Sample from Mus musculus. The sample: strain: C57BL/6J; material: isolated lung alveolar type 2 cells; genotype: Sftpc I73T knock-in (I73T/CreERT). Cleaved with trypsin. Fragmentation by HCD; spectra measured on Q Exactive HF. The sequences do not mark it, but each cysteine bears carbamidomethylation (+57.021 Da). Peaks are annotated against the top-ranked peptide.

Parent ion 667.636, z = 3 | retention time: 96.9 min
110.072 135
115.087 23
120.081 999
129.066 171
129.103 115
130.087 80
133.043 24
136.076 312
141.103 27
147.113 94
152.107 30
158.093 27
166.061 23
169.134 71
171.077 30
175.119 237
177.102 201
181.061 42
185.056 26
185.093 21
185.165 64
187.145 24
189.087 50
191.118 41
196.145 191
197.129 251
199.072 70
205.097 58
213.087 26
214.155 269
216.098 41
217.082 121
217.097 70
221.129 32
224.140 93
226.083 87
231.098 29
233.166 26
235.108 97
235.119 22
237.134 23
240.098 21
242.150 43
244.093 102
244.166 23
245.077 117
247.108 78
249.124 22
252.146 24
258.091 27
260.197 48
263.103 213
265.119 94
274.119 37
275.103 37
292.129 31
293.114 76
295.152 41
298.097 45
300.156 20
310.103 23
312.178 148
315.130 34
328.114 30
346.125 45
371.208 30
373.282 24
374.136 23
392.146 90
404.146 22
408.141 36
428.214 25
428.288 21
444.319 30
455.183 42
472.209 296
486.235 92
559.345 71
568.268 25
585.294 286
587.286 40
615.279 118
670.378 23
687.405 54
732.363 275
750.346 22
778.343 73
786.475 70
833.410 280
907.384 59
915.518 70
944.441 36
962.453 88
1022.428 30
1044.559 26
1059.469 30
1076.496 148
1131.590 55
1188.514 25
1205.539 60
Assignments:
175.119  y1 +R
312.178  y2 +H
472.209  y3 +C
585.294  y4 +L
732.363  y5 +F
833.410  y6 +T
962.453  y7 +E
1076.496  y8 +N
1205.539  y9 +E
242.150  b2 +QI
158.093  y1-17
295.152  y2-17
455.183  y3-17
568.268  y4-17
944.441  y7-18
1059.469  y8-17
1188.514  y9-17
224.140  b2-18
371.208  b3-18
486.235  b4-18
615.279  b5-18
778.343  b6-18
907.384  b7-18
214.155  a2
213.087  int ET-18
216.098  int EN-28
217.082  int DE-28
221.129  int TF-28
226.083  int EN-18
231.098  int ET
235.108  int FD-28
244.093  int EN
245.077  int DE
249.124  int TF
263.103  int FD
265.119  int EY-28
275.103  int EY-18
293.114  int EY
298.097  int CH
374.136  int FDE-18
392.146  int FDE
408.141  int DEY
110.072  imm. H
120.081  imm. F
133.043  imm. C(cam)
136.076  imm. Y
Candidate: QIFDEYENETFLCHR (confident)
Chemical formula: C88H125N23O29S
Calculated mass: 1999.8734 Da
Matched intensity: 66%
Protein's organism: Mus musculus
Neutral mass: 1999.886 Da
Probably mixed in: GFSEEVQDALIK (2+, m/z 668.35): y1 147.113, b2 205.097, y2 260.197, b3 292.129, y3 373.282, y4 444.319, y5 559.345, y6 687.405, y7 786.475, y8 915.518, y9 1044.559, y10 1131.590